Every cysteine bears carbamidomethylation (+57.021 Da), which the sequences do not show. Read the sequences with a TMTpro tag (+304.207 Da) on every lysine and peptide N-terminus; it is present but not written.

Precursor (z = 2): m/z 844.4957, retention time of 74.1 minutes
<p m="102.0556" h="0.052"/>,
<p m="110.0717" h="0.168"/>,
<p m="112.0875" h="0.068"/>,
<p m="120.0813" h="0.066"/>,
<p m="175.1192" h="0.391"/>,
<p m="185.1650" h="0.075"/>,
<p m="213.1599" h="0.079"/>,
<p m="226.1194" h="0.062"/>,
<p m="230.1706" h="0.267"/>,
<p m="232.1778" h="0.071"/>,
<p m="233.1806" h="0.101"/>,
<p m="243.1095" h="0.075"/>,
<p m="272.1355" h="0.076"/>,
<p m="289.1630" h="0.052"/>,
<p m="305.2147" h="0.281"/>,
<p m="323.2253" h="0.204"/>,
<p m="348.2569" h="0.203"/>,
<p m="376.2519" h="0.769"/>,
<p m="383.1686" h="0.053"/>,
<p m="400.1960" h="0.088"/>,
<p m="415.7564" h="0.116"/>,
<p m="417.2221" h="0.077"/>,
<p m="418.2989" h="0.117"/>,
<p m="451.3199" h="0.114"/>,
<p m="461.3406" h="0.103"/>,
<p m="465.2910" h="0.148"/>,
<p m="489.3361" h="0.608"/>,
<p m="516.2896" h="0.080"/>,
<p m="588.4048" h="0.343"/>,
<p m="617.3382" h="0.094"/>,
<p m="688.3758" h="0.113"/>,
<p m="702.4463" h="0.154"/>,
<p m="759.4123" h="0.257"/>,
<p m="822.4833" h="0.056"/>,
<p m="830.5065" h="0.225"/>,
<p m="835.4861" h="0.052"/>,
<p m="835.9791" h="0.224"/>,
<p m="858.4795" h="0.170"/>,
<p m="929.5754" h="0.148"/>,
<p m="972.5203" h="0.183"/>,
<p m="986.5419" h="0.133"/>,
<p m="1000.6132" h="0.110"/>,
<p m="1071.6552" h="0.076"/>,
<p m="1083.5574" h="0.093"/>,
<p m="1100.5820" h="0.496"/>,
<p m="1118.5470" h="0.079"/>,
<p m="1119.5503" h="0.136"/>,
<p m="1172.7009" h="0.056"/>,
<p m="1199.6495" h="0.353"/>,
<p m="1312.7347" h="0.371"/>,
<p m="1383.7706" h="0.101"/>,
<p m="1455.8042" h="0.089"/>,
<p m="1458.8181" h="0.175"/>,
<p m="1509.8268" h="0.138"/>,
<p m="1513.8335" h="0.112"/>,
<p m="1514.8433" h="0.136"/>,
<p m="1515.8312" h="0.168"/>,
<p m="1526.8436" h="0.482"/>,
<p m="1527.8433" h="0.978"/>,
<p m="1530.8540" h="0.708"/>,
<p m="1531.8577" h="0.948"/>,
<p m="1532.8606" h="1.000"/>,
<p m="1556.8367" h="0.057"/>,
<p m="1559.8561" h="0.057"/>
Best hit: ALVNQVAATVQNR 0.99
Mods: only the fixed ones
Monoisotopic mass: 1686.9702 Da
Mass error: +4.0 ppm
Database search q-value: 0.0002
Organism: Homo sapiens
Order not shown by the fragments: none
Assigned peaks:
- 175.12: y1
- 289.16: y2
- 417.22: y3
- 516.29: y4
- 617.34: y5
- 688.38: y6
- 759.41: y7
- 858.48: y8
- 986.54: y9
- 1100.58: y10
- 1199.65: y11
- 1312.73: y12
- 376.25: b1
- 489.34: b2
- 588.40: b3
- 702.45: b4
- 830.51: b5
- 929.58: b6
- 1000.61: b7
- 1071.66: b8
- 1172.70: b9
- 272.14: y2-NH3
- 400.20: y3-NH3
- 1083.56: y10-NH3
- 348.26: a1
- 461.34: a2
- 835.49: prec-H2O 2+
- 835.98: prec-NH3 2+
- 185.17: LV-CO internal
- 213.16: LV internal
- 243.11: NQ internal
- 112.09: imm. R-NH3
- 305.21: tag ion

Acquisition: Cells lysed in strong lysis buffer, trypsin digestion, TMT labelling, glycopeptide enrichment with phenylboronic acid beads (glyco proteome), off-line pre-fractionation, nano-LC-MS/MS on Orbitrap (Q Exactive Plus / Exploris 480). Recorded for this sample: organism: Homo sapiens; influenza A virus; strain: A549; material: cells; fraction: F14. Protease used: trypsin. Spectra were acquired by HCD fragmentation.